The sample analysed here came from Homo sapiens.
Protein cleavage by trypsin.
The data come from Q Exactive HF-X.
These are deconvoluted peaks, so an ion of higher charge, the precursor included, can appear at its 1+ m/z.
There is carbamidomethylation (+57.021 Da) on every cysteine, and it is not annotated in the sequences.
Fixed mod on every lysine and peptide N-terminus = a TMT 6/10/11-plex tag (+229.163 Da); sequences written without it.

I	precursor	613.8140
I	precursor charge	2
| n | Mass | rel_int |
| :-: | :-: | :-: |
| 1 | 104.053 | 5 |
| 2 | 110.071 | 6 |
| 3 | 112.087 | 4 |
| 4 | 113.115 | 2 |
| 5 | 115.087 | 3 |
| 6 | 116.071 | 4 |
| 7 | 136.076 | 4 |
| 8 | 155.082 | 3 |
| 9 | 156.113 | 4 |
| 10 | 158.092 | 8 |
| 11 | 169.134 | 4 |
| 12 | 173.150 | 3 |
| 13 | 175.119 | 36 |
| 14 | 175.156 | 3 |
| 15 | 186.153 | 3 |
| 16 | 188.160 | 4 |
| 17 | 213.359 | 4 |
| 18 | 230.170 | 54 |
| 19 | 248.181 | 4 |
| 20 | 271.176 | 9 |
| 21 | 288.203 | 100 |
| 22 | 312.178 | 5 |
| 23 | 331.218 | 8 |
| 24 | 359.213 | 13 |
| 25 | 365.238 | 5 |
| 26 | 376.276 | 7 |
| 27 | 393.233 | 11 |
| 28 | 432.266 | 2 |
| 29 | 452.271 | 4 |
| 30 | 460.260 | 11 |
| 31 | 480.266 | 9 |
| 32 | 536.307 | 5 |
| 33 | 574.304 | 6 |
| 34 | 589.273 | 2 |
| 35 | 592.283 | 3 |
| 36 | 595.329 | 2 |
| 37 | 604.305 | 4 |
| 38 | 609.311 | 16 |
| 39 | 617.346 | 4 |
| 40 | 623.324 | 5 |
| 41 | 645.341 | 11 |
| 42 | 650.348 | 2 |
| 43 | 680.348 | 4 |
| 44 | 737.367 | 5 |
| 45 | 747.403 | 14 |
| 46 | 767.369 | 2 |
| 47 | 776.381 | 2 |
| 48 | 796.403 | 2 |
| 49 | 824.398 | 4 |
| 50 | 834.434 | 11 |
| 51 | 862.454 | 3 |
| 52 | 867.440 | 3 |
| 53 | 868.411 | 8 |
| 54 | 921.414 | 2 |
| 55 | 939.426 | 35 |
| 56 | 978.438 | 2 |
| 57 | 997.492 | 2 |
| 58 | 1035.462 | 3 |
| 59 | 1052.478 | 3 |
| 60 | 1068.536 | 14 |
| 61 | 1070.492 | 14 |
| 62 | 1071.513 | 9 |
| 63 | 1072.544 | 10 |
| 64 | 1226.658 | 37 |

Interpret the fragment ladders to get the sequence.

A neutral mass of 1225.613 Da follows from the precursor at m/z 613.8140 with charge 2+.

Beginning at water plus a proton (19.018), read the y ions from the C-terminus:
y1 175.119: +156.101 = R
y2 288.203: +113.084 = L/I
y(n) 604.305: +316.102 = a stretch of undetermined residues
y(n) 767.369: +163.064 = Y
y(n) 868.411: +101.042 = T
From: last y ion; to: whole peptide (MH+); difference: 358.21 = E with the terminal +229.16

From the N-terminus, the b series, with one proton (1.007) as its origin:
b1 359.213: +358.206 = E with the terminal +229.16
b2 460.260: +101.047 = T
b3 623.324: +163.064 = Y
b4 680.348: +57.024 = G
b5 737.367: +57.019 = G
b6 824.398: +87.031 = S
b7 939.426: +115.028 = D
From: last b ion; to: whole peptide (MH+ - H2O); difference: 269.18 = possibly L/I + R (order not shown)

Calculated mass 1225.614 Da; matched peptide ETYGGSDLR. Note that the steps do not separate L from I.

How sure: 0.99
Fragment ions: 288.203 = y2 | 230.170 = whole tag | 175.119 = y1 | 939.426 = b7 | 359.213 = b1 | 460.260 = b2 | 271.176 = y2-NH3 | 868.411 = y8 | 331.218 = a1 | 158.092 = y1-NH3 | 623.324 = b3 | 737.367 = b5 | 824.398 = b6 | 136.076 = Imm-Y | 604.305 = y6 | 680.348 = b4 | 112.087 = Imm-R-NH3 | 432.266 = a2 | 595.329 = a3 | 921.414 = b7-H2O | 767.369 = y7 | 796.403 = a6